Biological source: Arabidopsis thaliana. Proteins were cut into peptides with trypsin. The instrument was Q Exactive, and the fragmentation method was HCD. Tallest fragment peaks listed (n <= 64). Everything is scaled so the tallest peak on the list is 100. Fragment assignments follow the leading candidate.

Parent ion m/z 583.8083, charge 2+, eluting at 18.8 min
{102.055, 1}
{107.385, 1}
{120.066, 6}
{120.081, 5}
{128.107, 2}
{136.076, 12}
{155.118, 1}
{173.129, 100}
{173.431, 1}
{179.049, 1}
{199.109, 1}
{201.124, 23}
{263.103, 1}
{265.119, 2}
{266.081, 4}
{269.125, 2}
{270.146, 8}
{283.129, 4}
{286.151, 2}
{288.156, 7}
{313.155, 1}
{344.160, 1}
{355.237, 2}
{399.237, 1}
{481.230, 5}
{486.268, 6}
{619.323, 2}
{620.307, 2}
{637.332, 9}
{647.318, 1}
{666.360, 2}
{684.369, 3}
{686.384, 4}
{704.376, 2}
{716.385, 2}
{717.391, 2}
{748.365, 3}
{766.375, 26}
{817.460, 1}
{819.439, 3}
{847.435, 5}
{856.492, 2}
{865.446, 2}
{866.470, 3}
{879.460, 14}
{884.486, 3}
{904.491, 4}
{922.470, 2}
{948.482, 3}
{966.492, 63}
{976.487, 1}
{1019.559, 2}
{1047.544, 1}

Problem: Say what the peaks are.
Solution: 120.07: y1, 283.13: y2, 481.23: y4, 637.33: y5, 766.38: y6, 879.46: y7, 966.49: y8, 201.12: b2, 288.16: b3, 686.38: b6, 884.49: b8, 1047.54: b9, 102.06: y1-H2O, 265.12: y2-H2O, 619.32: y5-H2O, 620.31: y5-NH3, 748.37: y6-H2O, 948.48: y8-H2O, 270.15: b3-H2O, 866.47: b8-H2O, 173.13: a2, 856.49: a8, 1019.56: a9, 199.11: int. PT, 286.15: int. ER, 399.24: int. IER, 486.27: int. SIER, 136.08: imm. Y

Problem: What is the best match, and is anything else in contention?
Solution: SLSIERPTYT [99%]

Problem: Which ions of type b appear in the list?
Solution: b2, b3, b6, b8 and b9.

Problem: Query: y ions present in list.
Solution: y1, y2, y4, y5, y6, y7 and y8.

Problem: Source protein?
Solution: Tubulin alpha-2 chain (TUBA2, B9DGT7), residues 216 to 225.

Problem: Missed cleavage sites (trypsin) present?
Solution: No, none.